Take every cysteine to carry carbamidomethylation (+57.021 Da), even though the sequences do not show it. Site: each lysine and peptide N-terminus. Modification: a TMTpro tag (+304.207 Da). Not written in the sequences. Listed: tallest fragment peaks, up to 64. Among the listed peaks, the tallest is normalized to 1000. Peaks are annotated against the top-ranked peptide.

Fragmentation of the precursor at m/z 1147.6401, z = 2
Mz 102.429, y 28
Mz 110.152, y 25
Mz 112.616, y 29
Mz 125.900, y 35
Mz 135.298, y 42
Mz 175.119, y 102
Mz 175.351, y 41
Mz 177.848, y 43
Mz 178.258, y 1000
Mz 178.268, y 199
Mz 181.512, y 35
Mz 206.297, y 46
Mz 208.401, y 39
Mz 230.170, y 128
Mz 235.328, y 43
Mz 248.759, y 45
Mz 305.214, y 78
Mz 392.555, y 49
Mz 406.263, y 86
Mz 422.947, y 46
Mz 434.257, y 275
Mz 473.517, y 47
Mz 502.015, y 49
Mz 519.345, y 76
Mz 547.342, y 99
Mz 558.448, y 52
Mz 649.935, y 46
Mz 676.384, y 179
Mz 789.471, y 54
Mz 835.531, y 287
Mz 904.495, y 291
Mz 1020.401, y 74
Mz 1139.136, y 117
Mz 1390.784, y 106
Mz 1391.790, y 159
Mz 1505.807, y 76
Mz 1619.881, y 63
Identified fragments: 175.119 (y1+ +R); 835.531 (y4+ +KVE); 1390.784 (y9+); 1505.807 (y10+ +D); 434.257 (b1+ +E); 547.342 (b2+ +I); 676.384 (b3+ +E); 789.471 (b4+ +I); 904.495 (b5+ +D); 406.263 (a1+); 519.345 (a2+); 1139.136 (p-NH3++); 305.214 (intact tag); 1391.790 (y9+ M+1)
Proposed peptide: EIEIDIEPTDKVER - almost certain, 99%
PTMs: only the fixed ones; Molecular formula: C88[13C]14H170N20[15N]4O34; Theoretical neutral mass: 2293.2662 Da; Error: -0.3 ppm; Matched intensity: 47%; Cleavages seen: 7 of 13; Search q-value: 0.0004; Measured neutral mass: 2293.266 Da

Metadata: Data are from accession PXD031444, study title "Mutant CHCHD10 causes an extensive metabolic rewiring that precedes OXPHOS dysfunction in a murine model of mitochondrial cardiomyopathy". Derived from Mus musculus. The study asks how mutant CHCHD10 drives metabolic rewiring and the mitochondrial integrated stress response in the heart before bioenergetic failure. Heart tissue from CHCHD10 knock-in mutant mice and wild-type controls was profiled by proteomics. Conditions of this sample: material: heart. Enzyme: trypsin. For these measurements the instrument was Orbitrap Fusion Lumos and fragmentation was done by HCD.